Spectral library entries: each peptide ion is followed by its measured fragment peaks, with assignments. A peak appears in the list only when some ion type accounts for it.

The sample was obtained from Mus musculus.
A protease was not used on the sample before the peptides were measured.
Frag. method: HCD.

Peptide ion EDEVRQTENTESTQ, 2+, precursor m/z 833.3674
101.072   7 (Imm-Q)
102.056   17 (a1)
130.050   35 (y1-NH3)
147.077   100 (y1)
171.077   7 (int(ST-H2O))
189.087   5 (int(ST))
216.099   5 (int(NT))
217.082   7 (a2)
227.067   5 (b2-H2O)
230.114   9 (y2-H2O)
231.098   13 (y2-NH3)
244.093   6 (int(EN))
245.077   7 (b2)
248.125   60 (y2)
317.146   10 (y3-H2O)
327.130   4 (int(TEN-H2O))
335.157   15 (y3)
345.141   8 (int(TEN))
374.120   6 (b3)
464.200   4 (y4)
592.763   10 (b10-H2O 2+)
601.769   7 (b10 2+)
602.271   7 (b10 2+ M+1)
629.290   5 (b5)
657.287   9 (b11-H2O 2+)
700.801   8 (b12-H2O 2+)
757.345   7 (b6)
858.397   8 (b7)
969.429   4 (b8-H2O)
987.441   21 (b8)
1101.483   17 (b9)
1193.540   8 (y10)
1202.529   10 (b10)
1303.573   5 (a11)
1313.563   9 (b11-H2O)
1331.575   52 (b11)
1390.605   5 (a12)
1400.596   9 (b12-H2O)
1418.606   21 (b12)
1501.644   8 (b13-H2O)
1519.659   14 (b13)
P(correct): 99%